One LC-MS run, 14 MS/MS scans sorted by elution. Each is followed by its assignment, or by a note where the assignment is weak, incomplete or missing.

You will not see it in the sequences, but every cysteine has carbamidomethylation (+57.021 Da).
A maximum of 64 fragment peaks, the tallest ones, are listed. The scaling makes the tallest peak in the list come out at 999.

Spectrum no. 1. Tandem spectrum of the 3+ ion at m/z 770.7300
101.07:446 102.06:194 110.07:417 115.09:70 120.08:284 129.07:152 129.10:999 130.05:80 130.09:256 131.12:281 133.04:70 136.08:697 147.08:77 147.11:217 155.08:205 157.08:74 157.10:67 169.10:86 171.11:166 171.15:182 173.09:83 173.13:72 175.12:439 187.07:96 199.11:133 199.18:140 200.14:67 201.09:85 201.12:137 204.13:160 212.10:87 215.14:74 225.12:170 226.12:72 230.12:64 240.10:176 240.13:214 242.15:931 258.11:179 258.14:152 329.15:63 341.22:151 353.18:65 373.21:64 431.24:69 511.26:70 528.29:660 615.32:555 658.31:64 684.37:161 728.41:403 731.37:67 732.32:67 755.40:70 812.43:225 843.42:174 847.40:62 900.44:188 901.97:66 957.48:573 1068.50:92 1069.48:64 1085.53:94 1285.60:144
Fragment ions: 101.07 (immonium Q); 102.06 (immonium E); 175.12 (y_1); 225.12 (b_2-NH3); 240.13 (int. PAA); 242.15 (b_2); 329.15 (int. AQE); 341.22 (b_3); 431.24 (y_4); 511.26 (y_5-NH3); 528.29 (y_5); 615.32 (y_6); 728.41 (y_7); 843.42 (y_8); 957.48 (y_10); 1068.50 (y_11-NH3); 1085.53 (y_11); 1285.60 (y_13)
Candidate peptides:
* IQVAQEKQVAEQGGDLSPAANR with an M+1 precursor 0.30
* IQVAQ[Deamidated]EKQVAEQGGDLSPAANR 0.30
* IQVAQEKQ[Deamidated]VAEQGGDLSPAANR 0.30

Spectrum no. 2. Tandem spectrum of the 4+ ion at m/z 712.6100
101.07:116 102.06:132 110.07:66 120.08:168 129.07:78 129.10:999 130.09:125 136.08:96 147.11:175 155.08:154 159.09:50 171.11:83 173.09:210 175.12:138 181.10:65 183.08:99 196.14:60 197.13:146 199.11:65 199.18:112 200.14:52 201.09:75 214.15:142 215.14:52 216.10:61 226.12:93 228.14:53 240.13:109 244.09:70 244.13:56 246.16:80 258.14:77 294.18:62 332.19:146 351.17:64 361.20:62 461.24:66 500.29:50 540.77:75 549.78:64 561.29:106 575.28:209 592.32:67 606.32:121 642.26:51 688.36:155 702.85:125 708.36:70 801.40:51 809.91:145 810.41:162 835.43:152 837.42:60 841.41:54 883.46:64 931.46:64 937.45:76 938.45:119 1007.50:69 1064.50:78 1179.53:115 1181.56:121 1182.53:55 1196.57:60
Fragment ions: 101.07 (immonium Q); 102.06 (a_1); 120.08 (immonium F); 129.10 (y_1-H2O); 130.09 (y_1-NH3); 147.11 (y_1); 173.09 (a_2); 183.08 (b_2-H2O); 201.09 (b_2); 258.14 (y_2-NH3); 332.19 (y_3); 461.24 (y_4); 549.78 (b_10-H2O^2); 575.28 (y_5); 606.32 (b_11-H2O^2); 688.36 (y_6); 708.36 (prec-NH3^4); 801.40 (y_14-NH3^2); 809.91 (y_14^2); 810.41 (y_14^2 13C); 835.43 (y_7); 841.41 (b_8-H2O); 883.46 (b_16-H2O^2); 1064.50 (y_9); 1179.53 (y_10)
Candidate peptides:
* EASDKEKAKELPTLKDNDFINEGQK 0.90
Modified residues: none | Intensity explained: 55% | Bonds covered: 10 of 24 | Order not shown by the fragments: E1-A2, S3-L11, P12-K15, N17-D18, G23-Q24

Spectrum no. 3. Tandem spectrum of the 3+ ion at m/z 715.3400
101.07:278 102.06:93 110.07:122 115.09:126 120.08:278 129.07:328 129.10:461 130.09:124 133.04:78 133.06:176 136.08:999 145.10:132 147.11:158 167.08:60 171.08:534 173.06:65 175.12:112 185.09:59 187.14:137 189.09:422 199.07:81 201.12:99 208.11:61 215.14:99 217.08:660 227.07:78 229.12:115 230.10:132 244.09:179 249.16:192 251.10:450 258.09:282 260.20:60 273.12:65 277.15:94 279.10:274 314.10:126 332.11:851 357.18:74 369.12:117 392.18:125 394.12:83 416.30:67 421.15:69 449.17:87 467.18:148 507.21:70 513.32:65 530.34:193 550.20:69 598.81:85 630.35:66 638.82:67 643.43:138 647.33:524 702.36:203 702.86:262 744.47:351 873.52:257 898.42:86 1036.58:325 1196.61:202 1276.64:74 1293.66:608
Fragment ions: 101.07 (immonium Q); 102.06 (immonium E); 129.10 (y_1-H2O); 130.09 (y_1-NH3); 133.04 (immonium C(cam)); 136.08 (immonium Y); 147.11 (y_1); 187.14 (int. TI-CO); 189.09 (a_2); 199.07 (b_2-H2O); 201.12 (int. LD-CO); 215.14 (int. TI); 217.08 (b_2); 229.12 (int. LD); 230.10 (int. PC-CO); 244.09 (int. DQ); 249.16 (int. YL-CO); 251.10 (int. DY-CO); 258.09 (int. PC); 260.20 (y_2); 277.15 (int. YL); 279.10 (int. DY); 314.10 (b_3-H2O); 332.11 (b_3); 357.18 (int. LDQ); 392.18 (int. DYL); 394.12 (int. DDY); 416.30 (y_3); 421.15 (int. PCY); 507.21 (int. DDYL); 513.32 (y_4-NH3); 530.34 (y_4); 550.20 (int. PCYE); 598.81 (y_9^2); 638.82 (y_10-NH3^2); 643.43 (y_5); 647.33 (y_10^2); 702.36 (y_11-H2O^2); 702.86 (y_11-NH3^2); 744.47 (y_6); 873.52 (y_7); 1036.58 (y_8); 1196.61 (y_9); 1276.64 (y_10-NH3); 1293.66 (y_10)
Candidate peptides:
* TDDYLDQPCYETINRIK 0.99
Modified residues: only the fixed ones | Intensity explained: 79% | Bonds covered: 12 of 16 | Order not shown by the fragments: T1-D2, Y4-Q7

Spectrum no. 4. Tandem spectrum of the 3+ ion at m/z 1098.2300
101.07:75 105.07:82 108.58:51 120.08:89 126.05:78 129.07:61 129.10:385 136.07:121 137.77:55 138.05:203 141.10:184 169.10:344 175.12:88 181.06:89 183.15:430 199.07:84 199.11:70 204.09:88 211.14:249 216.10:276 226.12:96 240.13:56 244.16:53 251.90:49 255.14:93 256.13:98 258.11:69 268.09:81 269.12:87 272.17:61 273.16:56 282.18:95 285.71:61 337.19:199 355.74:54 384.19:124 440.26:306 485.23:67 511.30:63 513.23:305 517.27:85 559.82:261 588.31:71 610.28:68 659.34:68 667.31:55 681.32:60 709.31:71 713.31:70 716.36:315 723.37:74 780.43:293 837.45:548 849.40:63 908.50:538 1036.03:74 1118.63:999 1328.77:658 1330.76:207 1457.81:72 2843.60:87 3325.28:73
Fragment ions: 101.07 (immonium Q); 129.07 (int. AG); 141.10 (int. AP-CO); 169.10 (int. AP); 175.12 (y_1); 183.15 (int. PL-CO); 211.14 (int. PL); 216.10 (int. SQ); 226.12 (int. GAP); 240.13 (int. APA); 255.14 (y_2-NH3); 256.13 (int. PAS); 258.11 (int. QE); 272.17 (y_2); 282.18 (int. PIA); 337.19 (int. APAP); 384.19 (int. PASQ); 440.26 (y_4); 511.30 (y_5); 513.23 (int. PASQE); 559.82 (y_12^2); 610.28 (int. PASQEP); 713.31 (b_9-H2O); 780.43 (y_8); 837.45 (y_9); 908.50 (y_10); 1118.63 (y_12); 1328.77 (y_14); 1457.81 (y_15)
Candidate peptides:
* SSASQAGAAAGQGAPAPAPASQEPLPIAGPATAPAPR with an M+1 precursor 0.90
Modified residues: none | Intensity explained: 68% | Bonds covered: 10 of 36 | Order not shown by the fragments: S1-Q22, P24-L25, P26-I27, P30-T32, P34-A35

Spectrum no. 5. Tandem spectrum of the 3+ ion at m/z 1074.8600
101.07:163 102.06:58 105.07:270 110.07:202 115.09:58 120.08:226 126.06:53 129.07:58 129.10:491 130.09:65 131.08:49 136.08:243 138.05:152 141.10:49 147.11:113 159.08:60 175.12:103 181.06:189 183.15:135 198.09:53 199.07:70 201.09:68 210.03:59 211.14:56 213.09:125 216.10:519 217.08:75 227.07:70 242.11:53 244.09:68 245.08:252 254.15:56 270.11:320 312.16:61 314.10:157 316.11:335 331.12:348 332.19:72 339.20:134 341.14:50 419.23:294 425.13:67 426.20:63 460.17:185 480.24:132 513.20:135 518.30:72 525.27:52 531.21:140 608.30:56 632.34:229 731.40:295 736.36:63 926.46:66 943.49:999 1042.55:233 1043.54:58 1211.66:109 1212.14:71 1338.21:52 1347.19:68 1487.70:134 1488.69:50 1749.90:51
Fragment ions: 101.07 (immonium Q); 102.06 (immonium E); 129.10 (y_1-H2O); 130.09 (y_1-NH3); 147.11 (y_1); 183.15 (int. PI-CO); 198.09 (b_2-H2O); 199.07 (b_2-NH3); 201.09 (int. EA); 211.14 (int. PI); 213.09 (int. DP); 216.10 (b_2); 217.08 (int. DE-CO); 227.07 (int. DE-H2O); 244.09 (int. QD); 245.08 (int. DE); 270.11 (int. PGD); 312.16 (int. VPD); 314.10 (b_3-NH3); 316.11 (int. DEA); 331.12 (b_3); 332.19 (y_3); 339.20 (int. PIQ); 341.14 (int. APGD); 419.23 (y_4); 426.20 (int. PDVN); 460.17 (b_4); 480.24 (int. PGDPI); 513.20 (b_5-H2O); 518.30 (y_5); 525.27 (int. PDVNV); 531.21 (b_5); 608.30 (int. PGDPIQ); 632.34 (y_6); 731.40 (y_7); 926.46 (y_9-NH3); 943.49 (y_9); 1042.55 (y_10); 1212.14 (y_22^2); 1487.70 (y_14)
Candidate peptides:
* SQDEAPGDPIQQLN[Deamidated]LKGCEVVPDVNVSGQK 0.40
* SQDEAPGDPIQQ[Deamidated]LNLKGCEVVPDVNVSGQK 0.20
* SQDEAPGDPIQ[Deamidated]QLNLKGCEVVPDVNVSGQK 0.20
* SQDEAPGDPIQQLNLKGCEVVPDVNVSGQK with an M+1 precursor 0.10

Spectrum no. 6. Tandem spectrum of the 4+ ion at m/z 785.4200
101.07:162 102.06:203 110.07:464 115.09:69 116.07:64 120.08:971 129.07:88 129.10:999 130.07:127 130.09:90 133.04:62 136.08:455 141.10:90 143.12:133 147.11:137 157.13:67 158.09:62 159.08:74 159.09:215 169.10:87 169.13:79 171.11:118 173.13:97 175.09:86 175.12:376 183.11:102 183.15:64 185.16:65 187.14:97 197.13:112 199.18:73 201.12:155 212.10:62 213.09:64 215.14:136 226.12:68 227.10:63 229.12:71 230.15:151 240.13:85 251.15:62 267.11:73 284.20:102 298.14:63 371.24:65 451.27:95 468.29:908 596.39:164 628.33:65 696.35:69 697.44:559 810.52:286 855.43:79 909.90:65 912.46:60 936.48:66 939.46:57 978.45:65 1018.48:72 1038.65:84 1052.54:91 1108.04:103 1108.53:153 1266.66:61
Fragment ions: 101.07 (immonium Q); 102.06 (immonium E); 110.07 (immonium H); 120.08 (immonium F); 143.12 (a_2); 158.09 (y_1-NH3); 169.13 (int. PV-CO); 171.11 (b_2); 175.12 (y_1); 187.14 (int. TL-CO); 197.13 (int. PV); 201.12 (int. DI-CO); 215.14 (int. TL); 229.12 (int. DI); 230.15 (int. TK); 251.15 (int. LH); 267.11 (int. HE); 284.20 (b_3); 371.24 (y_3); 451.27 (y_4-NH3); 468.29 (y_4); 596.39 (y_5); 697.44 (y_6); 810.52 (y_7); 855.43 (b_15^2); 912.46 (b_16^2); 1052.54 (b_9); 1108.04 (b_19^2); 1108.53 (b_19^2 13C)
Candidate peptides:
* IGILHENFQTLKAEDNFEDIITKPPVR with an M+1 precursor 0.70
* IGILHENFQTLKAEDN[Deamidated]FEDIITKPPVR 0.15
A deamidated peptide is hard to tell from a heavier isotope of the unmodified one.

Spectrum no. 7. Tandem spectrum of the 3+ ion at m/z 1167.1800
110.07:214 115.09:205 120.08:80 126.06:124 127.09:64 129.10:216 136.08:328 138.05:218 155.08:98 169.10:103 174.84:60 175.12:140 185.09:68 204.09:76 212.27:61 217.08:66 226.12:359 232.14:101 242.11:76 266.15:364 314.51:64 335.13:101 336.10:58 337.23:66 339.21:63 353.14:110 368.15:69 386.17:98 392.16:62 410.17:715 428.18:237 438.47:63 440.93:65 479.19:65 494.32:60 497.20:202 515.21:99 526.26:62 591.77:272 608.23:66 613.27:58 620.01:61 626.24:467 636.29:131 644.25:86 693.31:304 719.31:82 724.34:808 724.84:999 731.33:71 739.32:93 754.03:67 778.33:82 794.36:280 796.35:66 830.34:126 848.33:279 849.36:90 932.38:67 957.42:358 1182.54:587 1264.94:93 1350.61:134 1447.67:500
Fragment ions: 120.08 (immonium F); 136.08 (immonium Y); 175.12 (y_1); 232.14 (y_2); 242.11 (int. SPG); 266.15 (int. PPA); 386.17 (int. PGSGS); 428.18 (b_5-NH3); 515.21 (b_6-NH3); 591.77 (y_10^2); 636.29 (y_5); 644.25 (b_7-NH3); 693.31 (y_6); 724.34 (y_13^2); 724.84 (y_13^2 13C); 794.36 (y_7); 957.42 (y_8); 1182.54 (y_10); 1350.61 (y_12); 1447.67 (y_13)
Candidate peptides:
* QASTGSELCSPSPGSGSFGEEPPAPQYTGPFCGR 0.90
Modified residues: only the fixed ones | Intensity explained: 52% | Bonds covered: 9 of 33 | Order not shown by the fragments: Q1-E21, P23-A24, P25-Q26, P30-C32

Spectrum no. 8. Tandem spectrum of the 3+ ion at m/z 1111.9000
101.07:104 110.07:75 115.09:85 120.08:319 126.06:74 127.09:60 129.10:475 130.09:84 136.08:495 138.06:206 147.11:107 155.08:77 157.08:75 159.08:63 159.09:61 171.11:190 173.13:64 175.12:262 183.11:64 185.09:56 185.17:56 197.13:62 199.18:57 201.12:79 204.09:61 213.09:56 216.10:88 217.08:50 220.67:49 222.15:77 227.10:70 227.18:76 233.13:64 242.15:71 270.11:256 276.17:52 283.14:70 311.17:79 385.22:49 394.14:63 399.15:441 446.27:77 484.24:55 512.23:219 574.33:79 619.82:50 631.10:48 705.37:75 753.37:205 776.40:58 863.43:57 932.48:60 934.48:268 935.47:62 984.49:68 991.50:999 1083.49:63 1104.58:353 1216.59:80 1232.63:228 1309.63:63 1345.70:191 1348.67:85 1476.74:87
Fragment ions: 101.07 (immonium Q); 120.08 (immonium F); 175.12 (y_1); 216.10 (int. GGT); 270.11 (int. PGD); 276.17 (y_2); 283.14 (int. QPG); 399.15 (int. PGDE); 446.27 (b_4); 512.23 (int. PGDEI); 574.33 (y_5); 705.37 (y_6); 776.40 (y_7); 932.48 (b_9); 934.48 (y_9); 984.49 (y_19-NH3^2); 991.50 (y_10); 1104.58 (y_11); 1232.63 (y_12); 1345.70 (y_13); 1348.67 (b_13); 1476.74 (b_14)
Candidate peptides:
* IFKGAASEQSETVQPGDEILQLGGTAMQGLTR with an M+1 precursor 0.90
Modified residues: none | Intensity explained: 53% | Bonds covered: 14 of 31 | Order not shown by the fragments: I1-G4, A5-Q9, S10-V13, P15-I19, G24-T25, Q28-L30

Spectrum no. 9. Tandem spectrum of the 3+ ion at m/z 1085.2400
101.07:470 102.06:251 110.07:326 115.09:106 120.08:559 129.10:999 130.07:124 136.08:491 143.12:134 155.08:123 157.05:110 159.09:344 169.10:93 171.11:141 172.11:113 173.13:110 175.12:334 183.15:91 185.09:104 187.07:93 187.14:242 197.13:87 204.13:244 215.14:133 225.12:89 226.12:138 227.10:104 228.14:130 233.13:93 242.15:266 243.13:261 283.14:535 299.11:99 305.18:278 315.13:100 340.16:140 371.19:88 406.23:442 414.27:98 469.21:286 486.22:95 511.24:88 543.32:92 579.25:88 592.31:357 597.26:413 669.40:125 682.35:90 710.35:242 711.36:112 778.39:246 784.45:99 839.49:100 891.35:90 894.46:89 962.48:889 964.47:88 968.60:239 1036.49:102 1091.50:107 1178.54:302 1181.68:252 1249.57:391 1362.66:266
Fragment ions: 101.07 (immonium Q); 102.06 (immonium E); 129.10 (y_1-H2O); 159.09 (immonium W); 187.14 (a_2); 197.13 (b_2-H2O); 204.13 (y_2); 215.14 (b_2); 283.14 (int. QPG); 305.18 (y_3); 315.13 (int. QGE); 340.16 (int. PGQG); 371.19 (int. EIQ); 406.23 (y_4); 414.27 (b_4); 469.21 (int. PGQGE); 543.32 (b_5); 592.31 (y_5); 597.26 (int. PGQGEQ); 778.39 (y_6); 784.45 (b_7); 962.48 (y_8); 1036.49 (y_19^2); 1091.50 (y_9); 1178.54 (y_10); 1181.68 (b_11); 1249.57 (y_11); 1362.66 (y_12)
Candidate peptides:
* TLKAEIQVGLQPGQGEQLLASEPSWWTTGK with an M+1 precursor 0.90
Modified residues: none | Intensity explained: 59% | Bonds covered: 15 of 29 | Order not shown by the fragments: T1-L2, K3-A4, I6-Q7, V8-Q11, P12-L18, P23-S24, G29-K30

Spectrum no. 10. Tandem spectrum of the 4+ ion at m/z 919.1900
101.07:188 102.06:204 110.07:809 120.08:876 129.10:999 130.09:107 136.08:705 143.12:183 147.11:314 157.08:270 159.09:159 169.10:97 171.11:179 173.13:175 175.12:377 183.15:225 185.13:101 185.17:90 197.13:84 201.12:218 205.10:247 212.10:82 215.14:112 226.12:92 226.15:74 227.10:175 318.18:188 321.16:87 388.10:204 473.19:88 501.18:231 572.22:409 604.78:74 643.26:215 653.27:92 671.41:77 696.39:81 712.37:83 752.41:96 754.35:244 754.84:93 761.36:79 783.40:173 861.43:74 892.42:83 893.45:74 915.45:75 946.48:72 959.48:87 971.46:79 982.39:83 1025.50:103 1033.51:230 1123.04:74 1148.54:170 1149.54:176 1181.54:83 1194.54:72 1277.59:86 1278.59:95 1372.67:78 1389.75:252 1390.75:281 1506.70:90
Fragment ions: 101.07 (immonium Q); 102.06 (immonium E); 110.07 (immonium H); 120.08 (immonium F); 136.08 (immonium Y); 175.12 (y_1); 604.78 (b_9^2); 712.37 (y_5); 754.35 (b_12^2); 783.40 (y_6); 892.42 (b_14^2); 946.48 (y_7); 1033.51 (y_8); 1148.54 (y_9); 1149.54 (y_9 13C); 1277.59 (y_10); 1278.59 (y_10 13C); 1506.70 (y_12)
Candidate peptides:
* KVEQCRDEYLADLYHFVTKEDSYANYFIR with an M+1 precursor 0.90
Modified residues: only the fixed ones | Intensity explained: 39% | Bonds covered: 11 of 28 | Order not shown by the fragments: K1-Y9, L10-D12, L13-Y14, H15-V17, T18-K19, N25-I28

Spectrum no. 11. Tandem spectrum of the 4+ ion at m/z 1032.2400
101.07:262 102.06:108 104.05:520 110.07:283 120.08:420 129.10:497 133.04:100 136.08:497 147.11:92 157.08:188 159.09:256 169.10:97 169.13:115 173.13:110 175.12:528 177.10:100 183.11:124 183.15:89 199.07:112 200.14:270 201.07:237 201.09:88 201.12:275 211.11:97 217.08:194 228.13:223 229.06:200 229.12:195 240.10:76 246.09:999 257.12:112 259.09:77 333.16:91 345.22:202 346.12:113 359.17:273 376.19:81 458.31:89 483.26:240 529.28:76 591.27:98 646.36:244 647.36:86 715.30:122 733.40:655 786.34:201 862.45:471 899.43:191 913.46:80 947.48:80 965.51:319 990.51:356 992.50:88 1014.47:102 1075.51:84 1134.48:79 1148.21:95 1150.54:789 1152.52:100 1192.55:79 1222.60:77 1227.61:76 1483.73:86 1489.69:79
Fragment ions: 101.07 (immonium Q); 102.06 (immonium E); 104.05 (immonium M); 133.04 (immonium C(cam)); 136.08 (immonium Y); 173.13 (int. LS-CO); 175.12 (y_1); 183.11 (int. LS-H2O); 199.07 (int. SE-H2O); 200.14 (int. NL-CO); 201.12 (int. LS); 211.11 (int. EV-H2O); 217.08 (int. SE); 228.13 (int. NL); 229.06 (b_2-NH3); 229.12 (int. EV); 246.09 (b_2); 259.09 (int. EE); 345.22 (y_3); 346.12 (int. SEE); 359.17 (b_3); 458.31 (y_4); 646.36 (y_6); 733.40 (y_7); 786.34 (b_7-NH3); 862.45 (y_8); 990.51 (y_9); 1150.54 (y_10); 1483.73 (y_27^2)
Candidate peptides:
* MNLSEEVDLEDYVARPDKISGADIN[Deamidated]SICQESGMLAVR 0.85
Modified residues: deamidation on N25 | Intensity explained: 63% | Bonds covered: 11 of 36 | Order not shown by the fragments: M1-N2, S4-E10, D11-I27, G32-M33, A35-V36

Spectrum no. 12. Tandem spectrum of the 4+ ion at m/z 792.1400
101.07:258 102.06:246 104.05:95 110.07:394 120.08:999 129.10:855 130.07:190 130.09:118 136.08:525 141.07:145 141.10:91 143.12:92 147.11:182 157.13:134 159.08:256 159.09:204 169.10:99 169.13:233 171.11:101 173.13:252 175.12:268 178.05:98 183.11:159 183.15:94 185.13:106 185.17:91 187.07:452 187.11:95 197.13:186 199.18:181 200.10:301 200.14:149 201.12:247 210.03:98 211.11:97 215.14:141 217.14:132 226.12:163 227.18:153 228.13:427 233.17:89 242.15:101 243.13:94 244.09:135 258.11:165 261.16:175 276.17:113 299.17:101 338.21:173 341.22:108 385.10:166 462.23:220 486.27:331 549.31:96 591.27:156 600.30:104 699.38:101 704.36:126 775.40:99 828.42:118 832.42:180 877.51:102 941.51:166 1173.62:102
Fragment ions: 101.07 (immonium Q); 102.06 (immonium E); 104.05 (immonium M); 120.08 (immonium F); 129.10 (y_1-H2O); 130.09 (y_1-NH3); 147.11 (y_1); 159.08 (a_2); 187.07 (b_2); 258.11 (b_3); 261.16 (y_2); 486.27 (y_4); 600.30 (y_5); 699.38 (y_6); 828.42 (y_7); 941.51 (y_8)
Candidate peptides:
* GEAQLLMN[Deamidated]EFESAKGDFEKVLEVNPQNK 0.60
* GEAQ[Deamidated]LLMNEFESAKGDFEKVLEVNPQNK 0.25
The site of the modification is ambiguous.

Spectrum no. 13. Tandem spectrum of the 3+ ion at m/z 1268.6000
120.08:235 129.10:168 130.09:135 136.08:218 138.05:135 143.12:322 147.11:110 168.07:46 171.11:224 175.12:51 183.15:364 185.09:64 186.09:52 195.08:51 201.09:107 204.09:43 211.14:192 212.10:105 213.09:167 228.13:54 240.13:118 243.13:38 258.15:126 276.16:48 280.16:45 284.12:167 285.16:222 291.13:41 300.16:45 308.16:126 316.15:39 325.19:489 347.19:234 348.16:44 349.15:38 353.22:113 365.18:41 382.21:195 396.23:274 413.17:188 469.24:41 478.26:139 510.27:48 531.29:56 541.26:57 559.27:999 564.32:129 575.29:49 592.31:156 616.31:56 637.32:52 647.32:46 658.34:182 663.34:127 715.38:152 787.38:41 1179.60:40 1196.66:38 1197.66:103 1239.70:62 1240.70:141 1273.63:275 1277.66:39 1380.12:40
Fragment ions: 120.08 (immonium F); 129.10 (y_1-H2O); 130.09 (y_1-NH3); 136.08 (immonium Y); 143.12 (a_2); 147.11 (y_1); 171.11 (b_2); 183.15 (int. PL-CO); 185.09 (int. PD-CO); 186.09 (int. NA); 201.09 (int. AE); 211.14 (int. PL); 212.10 (int. NP); 213.09 (int. PD); 228.13 (int. LN); 258.15 (y_2-H2O); 276.16 (y_2); 284.12 (int. PDA); 285.16 (b_3); 300.16 (int. DLA); 316.15 (int. SDL); 325.19 (int. LNP); 347.19 (y_3); 348.16 (int. AEF); 349.15 (int. NAY); 365.18 (b_4-NH3); 382.21 (b_4); 396.23 (int. PLNA); 413.17 (int. PDAE); 478.26 (b_5-NH3); 541.26 (y_5-H2O); 559.27 (y_5); 592.31 (b_6-NH3); 616.31 (int. PFNKE); 637.32 (y_11^2); 658.34 (y_6); 663.34 (b_7-NH3); 715.38 (int. PFNKEV); 787.38 (y_7); 1273.63 (y_11)
Candidate peptides:
* GLNPLNAYSDLAEFLETECYQTPFNKEVPDAEK with an M+1 precursor 0.85
Modified residues: only the fixed ones | Intensity explained: 81% | Bonds covered: 10 of 32 | Order not shown by the fragments: G1-L2, L5-T22, P23-K26, P29-D30

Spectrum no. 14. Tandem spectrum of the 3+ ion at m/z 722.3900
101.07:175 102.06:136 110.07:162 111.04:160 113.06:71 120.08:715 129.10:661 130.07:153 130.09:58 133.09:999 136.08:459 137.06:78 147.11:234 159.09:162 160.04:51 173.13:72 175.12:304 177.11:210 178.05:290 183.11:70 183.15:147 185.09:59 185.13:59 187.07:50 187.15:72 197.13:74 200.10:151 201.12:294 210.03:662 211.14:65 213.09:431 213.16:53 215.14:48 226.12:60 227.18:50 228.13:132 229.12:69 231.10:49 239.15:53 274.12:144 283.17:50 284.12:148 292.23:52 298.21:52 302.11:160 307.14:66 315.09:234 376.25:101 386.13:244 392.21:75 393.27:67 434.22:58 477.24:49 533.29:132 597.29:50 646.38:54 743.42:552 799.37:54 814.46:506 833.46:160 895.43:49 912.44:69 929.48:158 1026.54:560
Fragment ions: 101.07 (immonium Q); 159.09 (immonium W); 175.12 (y_1); 274.12 (a_2); 284.12 (int. PDA); 298.21 (int. ALL); 302.11 (b_2); 434.22 (y_3); 533.29 (y_4); 646.38 (y_5); 743.42 (y_6); 799.37 (b_7); 814.46 (y_7); 895.43 (b_8-NH3); 929.48 (y_8); 1026.54 (y_9)
Candidate peptides:
* DWAQVQALLLPDAPLVCVR with an M+1 precursor 0.90
Modified residues: only the fixed ones | Intensity explained: 28% | Bonds covered: 10 of 18 | Order not shown by the fragments: D1-W2, A3-A7, C17-V18

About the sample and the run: Sample origin: Homo sapiens. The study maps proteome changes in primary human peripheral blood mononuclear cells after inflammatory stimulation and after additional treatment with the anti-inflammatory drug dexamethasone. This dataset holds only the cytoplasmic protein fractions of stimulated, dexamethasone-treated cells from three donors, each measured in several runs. Recorded for this sample: material: peripheral blood mononuclear cells; treatment: inflammatory stimulation plus dexamethasone; extract: cytoplasmic proteins. The sample was digested using trypsin. Fragment ions were generated by HCD.